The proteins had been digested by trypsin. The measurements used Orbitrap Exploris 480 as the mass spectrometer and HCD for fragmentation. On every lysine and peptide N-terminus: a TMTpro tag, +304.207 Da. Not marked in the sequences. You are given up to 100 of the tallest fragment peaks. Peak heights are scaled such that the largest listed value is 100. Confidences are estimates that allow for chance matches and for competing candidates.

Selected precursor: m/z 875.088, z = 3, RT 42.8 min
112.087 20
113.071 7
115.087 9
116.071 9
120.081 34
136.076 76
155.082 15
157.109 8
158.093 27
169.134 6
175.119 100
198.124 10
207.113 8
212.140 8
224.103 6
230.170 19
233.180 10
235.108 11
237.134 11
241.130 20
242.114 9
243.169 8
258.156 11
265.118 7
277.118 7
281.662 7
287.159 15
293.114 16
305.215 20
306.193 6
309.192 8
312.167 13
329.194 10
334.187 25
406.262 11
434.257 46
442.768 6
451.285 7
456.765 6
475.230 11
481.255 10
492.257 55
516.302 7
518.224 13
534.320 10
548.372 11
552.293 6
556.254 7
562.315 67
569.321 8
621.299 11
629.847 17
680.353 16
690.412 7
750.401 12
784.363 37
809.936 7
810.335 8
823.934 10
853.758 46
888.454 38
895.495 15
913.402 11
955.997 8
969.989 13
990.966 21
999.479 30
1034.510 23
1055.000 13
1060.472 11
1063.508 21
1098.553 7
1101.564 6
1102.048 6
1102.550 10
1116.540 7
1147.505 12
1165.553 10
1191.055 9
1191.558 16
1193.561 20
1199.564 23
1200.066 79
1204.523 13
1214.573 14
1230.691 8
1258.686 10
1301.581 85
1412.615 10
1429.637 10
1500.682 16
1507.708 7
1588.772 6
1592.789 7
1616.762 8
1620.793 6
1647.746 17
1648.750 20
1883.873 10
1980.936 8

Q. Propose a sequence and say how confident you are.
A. EQPPRFAQPGSFEYEYAM(+15.99)R
Probability: 0.99

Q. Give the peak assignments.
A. 112.09 (imm. R-NH3); 120.08 (imm. F); 136.08 (imm. Y); 157.11 (y(1)-H2O); 158.09 (y(1)-NH3); 175.12 (y(1)); 224.10 (PGS-H2O internal); 242.11 (PGS internal); 258.16 (y(2)-CH4SO); 305.22 (whole tag); 329.19 (y(3)-CH4SO); 406.26 (a(1)); 434.26 (b(1)); 456.77 (b(5) 2+); 492.26 (y(4)-CH4SO); 518.22 (PGSFE internal); 534.32 (a(2)); 556.25 (y(4)); 562.32 (b(2)); 569.32 (PPRFA internal); 621.30 (y(5)-CH4SO); 629.85 (b(8) 2+); 750.40 (b(11) 2+); 784.36 (y(6)-CH4SO); 823.93 (b(12) 2+); 853.76 (prec-CH4SO 3+); 888.45 (b(13) 2+); 895.50 (b(5)-NH3); 913.40 (y(7)-CH4SO); 969.99 (b(14) 2+); 1034.51 (b(15) 2+); 1060.47 (y(8)-CH4SO); 1147.51 (y(9)-CH4SO); 1204.52 (y(10)-CH4SO); 1230.69 (a(8)); 1258.69 (b(8)); 1301.58 (y(11)-CH4SO); 1429.64 (y(12)-CH4SO); 1500.68 (y(13)-CH4SO); 1647.75 (y(14)-CH4SO); 1648.75 (y(14)-CH4SO isotope)

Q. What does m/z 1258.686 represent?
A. What appears at m/z 1258.686 is b(8), namely the first 8 residues (EQPPRFAQ), charge 1+.